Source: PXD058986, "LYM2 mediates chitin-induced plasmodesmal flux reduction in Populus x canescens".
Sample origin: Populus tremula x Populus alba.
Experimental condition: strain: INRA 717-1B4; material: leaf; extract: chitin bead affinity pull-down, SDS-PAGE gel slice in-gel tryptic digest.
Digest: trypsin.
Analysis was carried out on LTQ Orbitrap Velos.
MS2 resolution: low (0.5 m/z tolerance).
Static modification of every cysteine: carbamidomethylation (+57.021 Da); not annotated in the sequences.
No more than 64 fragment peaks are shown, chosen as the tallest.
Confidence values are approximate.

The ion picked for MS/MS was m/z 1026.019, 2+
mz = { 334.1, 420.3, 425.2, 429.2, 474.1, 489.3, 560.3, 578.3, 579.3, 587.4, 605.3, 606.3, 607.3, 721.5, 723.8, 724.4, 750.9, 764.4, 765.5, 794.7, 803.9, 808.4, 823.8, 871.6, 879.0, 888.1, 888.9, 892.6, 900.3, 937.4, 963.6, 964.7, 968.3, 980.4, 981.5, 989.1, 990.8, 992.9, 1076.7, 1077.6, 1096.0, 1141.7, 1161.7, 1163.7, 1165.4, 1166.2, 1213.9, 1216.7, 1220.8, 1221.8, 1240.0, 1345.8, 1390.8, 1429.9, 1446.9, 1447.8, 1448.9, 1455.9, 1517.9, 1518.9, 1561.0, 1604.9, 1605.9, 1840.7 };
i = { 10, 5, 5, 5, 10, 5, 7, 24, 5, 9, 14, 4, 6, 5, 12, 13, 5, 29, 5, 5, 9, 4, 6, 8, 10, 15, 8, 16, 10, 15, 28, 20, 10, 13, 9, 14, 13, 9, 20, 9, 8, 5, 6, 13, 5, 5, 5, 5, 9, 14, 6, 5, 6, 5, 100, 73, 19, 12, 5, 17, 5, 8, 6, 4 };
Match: LYGLSAPEGSLAQSVSSEQK (firm, 99%)
Modified residues: none
Chemical formula: C88H143N23O33
Theoretical neutral mass: 2050.0219 Da
Bond coverage: 13 of 19
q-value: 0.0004
Observed mass: 2050.023 Da
Order not fixed by the main ion series: L1-Y2, P7-E8, S14-V15, S17-K20
Peak annotations:
- y(5), 578.3
- y(7), 764.4
- y(8), 892.6
- y(9), 963.6
- y(10), 1076.7
- y(11), 1163.7
- y(12), 1220.8
- y(14), 1446.9
- y(14)^2, 723.8
- y(15), 1517.9
- y(16), 1604.9
- y(18)^2, 888.1
- b(3), 334.1
- b(6), 605.3
- b(16), 1561.0
- y(5)-H2O, 560.3
- y(14)-NH3, 1429.9
- y(18)-H2O^2, 879.0
- b(4)-H2O, 429.2
- b(6)-H2O, 587.4
- b(12)-H2O, 1141.7
- b(15)-H2O, 1455.9
- y(5) isotope, 579.3
- b(6) isotope, 606.3
- y(7) isotope, 765.5
- y(9) isotope, 964.7
- y(10) isotope, 1077.6
- y(14) isotope, 1447.8
- y(16) isotope, 1605.9